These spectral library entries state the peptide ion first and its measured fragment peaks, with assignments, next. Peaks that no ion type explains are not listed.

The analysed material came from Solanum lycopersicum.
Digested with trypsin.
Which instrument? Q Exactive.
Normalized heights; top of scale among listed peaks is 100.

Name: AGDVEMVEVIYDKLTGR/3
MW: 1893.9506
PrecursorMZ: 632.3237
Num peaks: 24
129.066 19 b2
136.076 16 imm Y
159.076 8 int. TG
175.120 18 y1
201.123 18 int. VE-CO
203.122 9 int. MV-CO
229.119 53 int. VE
231.116 10 int. MV
233.095 13 int. EM-CO
244.093 99 b3
261.091 12 int. EM
328.187 14 int. VEV
360.159 37 int. VEM
574.369 19 y5
597.331 37 y10²⁺
646.866 30 y11²⁺
689.391 29 y6
712.383 16 y12²⁺
776.904 17 y13²⁺
852.458 100 y7
965.542 87 y8
1064.612 49 y9
1193.655 47 y10
1292.720 13 y11
Match probability: 0.99

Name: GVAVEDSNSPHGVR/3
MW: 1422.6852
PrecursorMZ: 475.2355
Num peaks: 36
110.072 4 imm H
129.102 100 a2
143.118 52 int. VA-CO
157.097 55 b2
171.113 20 int. VA
175.119 20 y1
201.123 13 int. VE-CO
202.082 5 int. SN
203.067 2 int. DS
217.082 2 int. ED-CO
227.066 5 int. ED-H2O
228.134 30 b3
229.119 6 int. VE
234.637 2 y4²⁺
245.077 7 int. ED
283.165 5 y5²⁺
289.114 2 int. SNS
317.675 3 y6-H2O²⁺
331.209 24 y3
344.147 2 int. VED
418.706 3 y8-NH3²⁺
427.216 10 y8²⁺
468.269 9 y4
484.729 9 y9²⁺
540.247 13 y10-H2O²⁺
549.249 9 y10²⁺
565.321 53 y5
652.351 22 y6
766.393 13 y7
836.392 3 y8-NH3
853.427 20 y8
951.424 5 y9-NH3
968.452 23 y9
1079.489 4 y10-H2O
1080.477 6 y10-NH3
1097.499 19 y10
Match probability: 0.99